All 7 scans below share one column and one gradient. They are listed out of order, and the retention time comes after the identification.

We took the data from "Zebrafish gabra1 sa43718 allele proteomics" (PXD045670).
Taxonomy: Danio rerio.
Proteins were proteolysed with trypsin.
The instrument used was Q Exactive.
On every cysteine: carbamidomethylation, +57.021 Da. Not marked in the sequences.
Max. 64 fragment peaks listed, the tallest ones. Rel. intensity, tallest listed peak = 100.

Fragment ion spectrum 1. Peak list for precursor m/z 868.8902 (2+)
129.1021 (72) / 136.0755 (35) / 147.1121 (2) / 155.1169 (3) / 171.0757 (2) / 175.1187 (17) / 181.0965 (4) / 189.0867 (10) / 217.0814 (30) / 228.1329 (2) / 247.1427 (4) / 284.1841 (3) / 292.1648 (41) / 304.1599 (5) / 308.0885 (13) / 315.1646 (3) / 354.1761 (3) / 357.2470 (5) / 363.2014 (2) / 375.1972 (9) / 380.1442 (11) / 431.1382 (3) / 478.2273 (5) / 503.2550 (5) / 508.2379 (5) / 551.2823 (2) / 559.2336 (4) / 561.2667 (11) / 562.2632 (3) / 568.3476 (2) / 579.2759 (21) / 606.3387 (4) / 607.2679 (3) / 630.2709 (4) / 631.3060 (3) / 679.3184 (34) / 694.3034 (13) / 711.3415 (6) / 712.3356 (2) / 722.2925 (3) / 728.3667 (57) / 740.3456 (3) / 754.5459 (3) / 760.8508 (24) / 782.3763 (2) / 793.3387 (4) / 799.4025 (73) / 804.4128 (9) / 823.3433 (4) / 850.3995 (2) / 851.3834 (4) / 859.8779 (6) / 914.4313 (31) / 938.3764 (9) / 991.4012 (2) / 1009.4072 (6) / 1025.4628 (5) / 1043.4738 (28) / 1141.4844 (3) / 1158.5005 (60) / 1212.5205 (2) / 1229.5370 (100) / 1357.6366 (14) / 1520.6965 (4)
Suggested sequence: SEYKADEDAPQQAER [99%]
Fragment matches: immonium Y = 136.0755, y_1 = 175.1187, a_2 = 189.0867, b_2 = 217.0814, internal YK = 292.1648, y_2 = 304.1599, internal KAD = 315.1646, internal PQQ = 354.1761, internal YKA = 363.2014, y_3 = 375.1972, b_3 = 380.1442, internal ADED = 431.1382, internal YKAD = 478.2273, y_4 = 503.2550, b_4 = 508.2379, a_5 = 551.2823, b_5-H2O = 561.2667, b_5 = 579.2759, y_12 2+ = 679.3184, b_6 = 694.3034, y_6-NH3 = 711.3415, y_6 = 728.3667, y_13 2+ = 760.8508, y_7-NH3 = 782.3763, y_7 = 799.4025, b_7 = 823.3433, precursor-H2O 2+ = 859.8779, y_8 = 914.4313, b_8 = 938.3764, b_9-H2O = 991.4012, b_9 = 1009.4072, y_9-H2O = 1025.4628, y_9 = 1043.4738, y_10 = 1158.5005, y_11-NH3 = 1212.5205, y_11 = 1229.5370, y_12 = 1357.6366, y_13 = 1520.6965
RT (min): 88.8

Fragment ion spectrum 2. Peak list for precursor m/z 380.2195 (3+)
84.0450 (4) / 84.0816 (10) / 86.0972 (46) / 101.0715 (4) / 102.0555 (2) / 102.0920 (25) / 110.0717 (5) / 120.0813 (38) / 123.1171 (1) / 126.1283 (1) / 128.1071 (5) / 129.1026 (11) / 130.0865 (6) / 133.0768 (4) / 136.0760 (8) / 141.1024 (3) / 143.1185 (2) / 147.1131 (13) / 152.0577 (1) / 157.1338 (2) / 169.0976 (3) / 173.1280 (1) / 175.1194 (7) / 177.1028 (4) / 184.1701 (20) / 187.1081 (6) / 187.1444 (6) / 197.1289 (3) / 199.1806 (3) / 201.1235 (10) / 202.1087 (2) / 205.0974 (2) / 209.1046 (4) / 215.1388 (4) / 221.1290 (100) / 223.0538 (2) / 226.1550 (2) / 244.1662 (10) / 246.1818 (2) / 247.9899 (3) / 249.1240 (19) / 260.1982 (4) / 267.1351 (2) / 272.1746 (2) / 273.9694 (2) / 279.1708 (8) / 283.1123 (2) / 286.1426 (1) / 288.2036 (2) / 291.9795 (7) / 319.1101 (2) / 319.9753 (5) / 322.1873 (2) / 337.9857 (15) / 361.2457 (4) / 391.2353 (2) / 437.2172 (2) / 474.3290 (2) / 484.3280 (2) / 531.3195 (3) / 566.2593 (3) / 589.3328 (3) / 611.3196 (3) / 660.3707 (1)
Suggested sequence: AHLDEVITLK [99%]
Fragment matches: immonium E-H2O = 84.0450, immonium K-NH3 = 84.0816, immonium L/I = 86.0972, immonium E = 102.0555, immonium H = 110.0717, y_1-H2O = 129.1026, y_1-NH3 = 130.0865, y_1 = 147.1131, b_2 = 209.1046, y_2 = 260.1982, b_3 = 322.1873, y_3 = 361.2457, b_4 = 437.2172, y_4 = 474.3290, b_5 = 566.2593
RT (min): 131.2

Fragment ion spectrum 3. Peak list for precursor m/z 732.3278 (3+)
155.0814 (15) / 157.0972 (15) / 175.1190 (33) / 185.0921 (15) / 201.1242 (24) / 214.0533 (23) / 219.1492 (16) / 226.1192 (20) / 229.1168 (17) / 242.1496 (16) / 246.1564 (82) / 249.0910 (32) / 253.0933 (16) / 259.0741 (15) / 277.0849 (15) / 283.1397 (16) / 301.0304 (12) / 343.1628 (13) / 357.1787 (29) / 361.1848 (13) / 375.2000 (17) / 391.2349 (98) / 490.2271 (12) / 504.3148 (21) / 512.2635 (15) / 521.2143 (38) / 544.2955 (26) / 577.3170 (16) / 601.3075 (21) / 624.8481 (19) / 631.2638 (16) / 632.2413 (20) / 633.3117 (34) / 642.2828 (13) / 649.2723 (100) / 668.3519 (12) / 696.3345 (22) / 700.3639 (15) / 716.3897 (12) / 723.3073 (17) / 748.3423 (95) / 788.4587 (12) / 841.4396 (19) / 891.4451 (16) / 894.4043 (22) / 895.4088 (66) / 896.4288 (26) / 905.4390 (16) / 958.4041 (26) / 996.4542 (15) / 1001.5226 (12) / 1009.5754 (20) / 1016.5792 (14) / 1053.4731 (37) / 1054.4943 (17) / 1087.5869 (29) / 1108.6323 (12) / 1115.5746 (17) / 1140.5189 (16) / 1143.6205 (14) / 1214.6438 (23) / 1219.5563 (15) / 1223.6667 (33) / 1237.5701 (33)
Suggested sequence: GPQLYHM[Oxidation]DPSGTFVQCDAR [99%]
Fragment matches: b_2 = 155.0814, internal PS-CO = 157.0972, y_1 = 175.1190, internal PS = 185.0921, internal PQ = 226.1192, internal QL = 242.1496, y_2 = 246.1564, b_3 = 283.1397, internal PSGT = 343.1628, y_3 = 361.1848, internal FVQ = 375.2000, internal PSGTF = 490.2271, y_4 = 521.2143, y_5-H2O = 631.2638, y_5-NH3 = 632.2413, y_5 = 649.2723, y_6 = 748.3423, b_8-CH4SO = 894.4043, y_7 = 895.4088, b_8 = 958.4041, y_8 = 996.4542, y_9 = 1053.4731, y_10 = 1140.5189, y_11-H2O = 1219.5563, y_11 = 1237.5701
RT (min): 131.9

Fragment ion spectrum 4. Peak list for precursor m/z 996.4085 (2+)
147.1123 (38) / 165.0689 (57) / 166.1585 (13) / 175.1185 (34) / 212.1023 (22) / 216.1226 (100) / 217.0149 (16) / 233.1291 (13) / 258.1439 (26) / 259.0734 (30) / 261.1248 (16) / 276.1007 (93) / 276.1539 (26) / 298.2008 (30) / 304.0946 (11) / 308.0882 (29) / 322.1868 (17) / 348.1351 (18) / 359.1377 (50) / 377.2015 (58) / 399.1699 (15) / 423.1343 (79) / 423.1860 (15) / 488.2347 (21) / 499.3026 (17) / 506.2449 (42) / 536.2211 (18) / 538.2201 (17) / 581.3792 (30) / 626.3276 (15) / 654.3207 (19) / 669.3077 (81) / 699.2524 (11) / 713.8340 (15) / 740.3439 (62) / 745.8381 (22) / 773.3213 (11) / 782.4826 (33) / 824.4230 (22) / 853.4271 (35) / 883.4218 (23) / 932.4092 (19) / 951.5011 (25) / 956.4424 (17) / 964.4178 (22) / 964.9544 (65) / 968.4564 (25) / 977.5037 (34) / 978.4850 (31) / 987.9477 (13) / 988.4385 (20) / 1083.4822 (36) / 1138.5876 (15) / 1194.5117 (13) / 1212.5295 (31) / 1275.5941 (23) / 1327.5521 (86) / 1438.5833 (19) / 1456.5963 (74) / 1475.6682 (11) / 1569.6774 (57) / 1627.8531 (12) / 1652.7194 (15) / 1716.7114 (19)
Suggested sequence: M[Oxidation]QM[Oxidation]LEDEDDLAYETEK [99%]
Fragment matches: y_1 = 147.1123, b_2-CH4SO = 212.1023, internal M[Oxidation]L-CO = 233.1291, y_2-H2O = 258.1439, b_2-NH3 = 259.0734, internal M[Oxidation]L = 261.1248, b_2 = 276.1007, y_2 = 276.1539, b_3-CH4SO = 359.1377, y_3 = 377.2015, b_3 = 423.1343, y_4-H2O = 488.2347, y_4 = 506.2449, b_4 = 536.2211, y_5 = 669.3077, y_6 = 740.3439, y_7 = 853.4271, y_8 = 968.4564, y_9 = 1083.4822, y_10-H2O = 1194.5117, y_10 = 1212.5295, y_11 = 1327.5521, y_12-H2O = 1438.5833, y_12 = 1456.5963, y_13 = 1569.6774, y_14-CH4SO = 1652.7194, y_14 = 1716.7114
RT (min): 137.1

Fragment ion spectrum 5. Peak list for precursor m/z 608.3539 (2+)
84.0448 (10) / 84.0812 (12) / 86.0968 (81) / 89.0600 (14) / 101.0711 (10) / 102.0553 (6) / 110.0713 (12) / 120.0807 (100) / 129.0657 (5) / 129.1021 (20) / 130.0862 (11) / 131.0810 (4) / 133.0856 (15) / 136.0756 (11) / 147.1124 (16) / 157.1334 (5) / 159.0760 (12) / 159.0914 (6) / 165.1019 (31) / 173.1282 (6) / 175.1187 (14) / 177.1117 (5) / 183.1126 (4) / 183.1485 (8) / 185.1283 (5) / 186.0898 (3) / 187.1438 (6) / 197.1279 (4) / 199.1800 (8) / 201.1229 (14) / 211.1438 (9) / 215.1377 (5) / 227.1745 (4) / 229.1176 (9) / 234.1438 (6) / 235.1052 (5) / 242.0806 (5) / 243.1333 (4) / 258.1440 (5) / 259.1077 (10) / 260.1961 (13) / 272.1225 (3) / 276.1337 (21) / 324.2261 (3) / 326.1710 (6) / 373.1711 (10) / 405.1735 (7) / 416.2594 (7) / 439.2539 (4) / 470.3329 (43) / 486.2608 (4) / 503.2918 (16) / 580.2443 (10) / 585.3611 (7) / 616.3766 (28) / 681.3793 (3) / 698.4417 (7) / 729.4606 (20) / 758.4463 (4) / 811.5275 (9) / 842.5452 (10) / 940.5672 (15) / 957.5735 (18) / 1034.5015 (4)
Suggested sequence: FQELLDPLLK [99%]
Fragment matches: immonium E-H2O = 84.0448, immonium K-NH3 = 84.0812, immonium L/I = 86.0968, immonium Q = 101.0711, immonium E = 102.0553, immonium F = 120.0807, y_1-H2O = 129.1021, y_1-NH3 = 130.0862, y_1 = 147.1124, internal PL-CO = 183.1485, internal LL-CO = 199.1800, internal LD-CO = 201.1229, internal PL = 211.1438, internal EL-CO = 215.1377, internal LL = 227.1745, internal LD = 229.1176, internal EL = 243.1333, b_2-NH3 = 259.1077, y_2 = 260.1961, b_2 = 276.1337, internal PLL = 324.2261, internal LDP = 326.1710, b_3 = 405.1735, internal LLDP = 439.2539, y_4 = 470.3329, y_5 = 585.3611, y_6 = 698.4417, y_7 = 811.5275, y_8 = 940.5672
Likely interfering peptide: TGVDLLLSGALR [z=2] - b_2 = 159.0760, y_1 = 175.1187, b_3 = 258.1440, b_4 = 373.1711, y_4 = 416.2594, y_5 = 503.2918, y_6 = 616.3766, y_7 = 729.4606, y_8 = 842.5452, y_9 = 957.5735
RT (min): 170.7

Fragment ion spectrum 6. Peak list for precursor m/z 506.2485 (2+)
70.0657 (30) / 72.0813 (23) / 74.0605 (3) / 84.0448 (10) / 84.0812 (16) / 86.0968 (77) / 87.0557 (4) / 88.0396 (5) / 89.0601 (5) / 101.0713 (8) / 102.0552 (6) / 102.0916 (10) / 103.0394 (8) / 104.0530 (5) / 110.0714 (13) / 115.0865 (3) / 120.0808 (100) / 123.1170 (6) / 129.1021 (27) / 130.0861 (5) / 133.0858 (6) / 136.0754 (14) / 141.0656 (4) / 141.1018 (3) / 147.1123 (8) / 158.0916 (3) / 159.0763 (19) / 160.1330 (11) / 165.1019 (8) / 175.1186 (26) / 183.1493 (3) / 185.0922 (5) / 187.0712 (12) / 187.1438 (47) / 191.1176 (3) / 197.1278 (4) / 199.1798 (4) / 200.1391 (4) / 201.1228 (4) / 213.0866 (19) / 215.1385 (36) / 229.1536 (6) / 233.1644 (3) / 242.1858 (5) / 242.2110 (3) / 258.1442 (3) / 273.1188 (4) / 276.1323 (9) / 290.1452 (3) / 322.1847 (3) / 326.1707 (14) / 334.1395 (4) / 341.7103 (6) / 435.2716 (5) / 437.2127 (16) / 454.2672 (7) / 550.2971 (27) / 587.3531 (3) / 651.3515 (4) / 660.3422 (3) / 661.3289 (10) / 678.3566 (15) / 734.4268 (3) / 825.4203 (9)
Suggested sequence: DAFQLFDR [99%]
Fragment matches: immonium Q-NH3 = 84.0448, immonium L/I = 86.0968, a_1 = 88.0396, immonium Q = 101.0713, immonium F = 120.0808, y_1-NH3 = 158.0916, a_2 = 159.0763, y_1 = 175.1186, b_2 = 187.0712, y_2-NH3 = 273.1188, internal FQ = 276.1323, y_2 = 290.1452, b_3 = 334.1395, y_3 = 437.2127, y_4 = 550.2971, y_5-H2O = 660.3422, y_5-NH3 = 661.3289, y_5 = 678.3566, y_6 = 825.4203
RT (min): 166.1

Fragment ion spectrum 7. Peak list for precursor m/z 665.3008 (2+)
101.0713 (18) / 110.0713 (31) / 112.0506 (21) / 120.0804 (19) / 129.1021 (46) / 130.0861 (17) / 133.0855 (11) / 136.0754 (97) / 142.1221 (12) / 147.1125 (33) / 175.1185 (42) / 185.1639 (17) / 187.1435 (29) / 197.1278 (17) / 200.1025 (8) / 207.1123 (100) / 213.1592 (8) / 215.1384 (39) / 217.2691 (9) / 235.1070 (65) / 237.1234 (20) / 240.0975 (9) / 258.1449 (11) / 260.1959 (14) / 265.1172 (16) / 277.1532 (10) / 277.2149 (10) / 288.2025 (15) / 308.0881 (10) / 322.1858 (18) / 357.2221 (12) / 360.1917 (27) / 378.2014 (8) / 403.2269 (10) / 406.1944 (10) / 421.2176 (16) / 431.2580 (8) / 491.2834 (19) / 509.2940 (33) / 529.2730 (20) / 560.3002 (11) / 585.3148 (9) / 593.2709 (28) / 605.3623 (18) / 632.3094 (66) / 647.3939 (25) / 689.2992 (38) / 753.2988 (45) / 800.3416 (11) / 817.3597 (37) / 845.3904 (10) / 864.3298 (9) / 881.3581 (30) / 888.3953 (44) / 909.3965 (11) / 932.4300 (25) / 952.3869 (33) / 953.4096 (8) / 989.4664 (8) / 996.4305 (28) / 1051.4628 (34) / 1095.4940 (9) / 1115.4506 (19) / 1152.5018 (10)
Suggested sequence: ITYAQCGDVM[Oxidation]R [99%]
Fragment matches: immonium Q = 101.0713, immonium Y = 136.0754, y_1 = 175.1185, a_2 = 187.1435, b_2-H2O = 197.1278, b_2 = 215.1384, y_3-CH4SO = 357.2221, b_3-H2O = 360.1917, b_3 = 378.2014, y_3 = 421.2176, y_5-CH4SO = 529.2730, y_5 = 593.2709, y_6-CH4SO = 689.2992, y_6 = 753.2988, y_7-CH4SO = 817.3597, y_7-NH3 = 864.3298, y_7 = 881.3581, y_8-CH4SO = 888.3953, y_8 = 952.3869, y_9-CH4SO = 1051.4628, y_9 = 1115.4506, y_10-CH4SO = 1152.5018
Likely interfering peptide: SFVSSM[Oxidation]DEGVQK [z=2] - y_1 = 147.1125, b_2 = 235.1070, y_4 = 431.2580, y_5 = 560.3002, y_8 = 909.3965, y_9 = 996.4305, y_10 = 1095.4940
RT (min): 103.4